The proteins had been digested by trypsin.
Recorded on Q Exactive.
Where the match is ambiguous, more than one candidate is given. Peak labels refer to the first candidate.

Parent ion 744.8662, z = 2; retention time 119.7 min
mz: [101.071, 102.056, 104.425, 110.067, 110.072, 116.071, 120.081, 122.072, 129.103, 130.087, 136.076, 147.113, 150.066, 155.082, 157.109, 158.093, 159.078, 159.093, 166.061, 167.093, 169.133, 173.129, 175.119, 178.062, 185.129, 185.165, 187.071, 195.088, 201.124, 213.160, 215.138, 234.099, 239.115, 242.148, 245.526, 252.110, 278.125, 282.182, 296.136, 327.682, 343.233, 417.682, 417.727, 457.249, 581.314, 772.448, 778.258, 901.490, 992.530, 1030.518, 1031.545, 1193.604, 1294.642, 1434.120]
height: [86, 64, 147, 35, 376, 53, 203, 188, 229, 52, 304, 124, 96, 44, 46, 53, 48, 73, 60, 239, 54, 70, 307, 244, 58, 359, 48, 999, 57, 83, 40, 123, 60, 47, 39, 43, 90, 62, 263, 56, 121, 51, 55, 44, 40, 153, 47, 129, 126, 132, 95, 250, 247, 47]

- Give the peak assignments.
  175.119 y1
772.448 y7
901.490 y8
1193.604 y10
1294.642 y11
195.088 b2
296.136 b3
157.109 y1-18
158.093 y1-17
278.125 b3-18
167.093 a2
159.078 internal EG-28
185.129 internal AL
187.071 internal EG
239.115 internal HT
242.148 internal GAL
102.056 immonium E
110.072 immonium H
136.076 immonium Y
159.093 immonium W

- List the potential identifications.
    GHTYEEGGALWLR, 99%

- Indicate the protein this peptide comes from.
  Arginine--tRNA ligase (argS, Q7WDQ0), residues 286 to 298.

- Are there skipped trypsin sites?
  No site was missed.

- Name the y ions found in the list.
  y1, y7, y8, y10 and y11.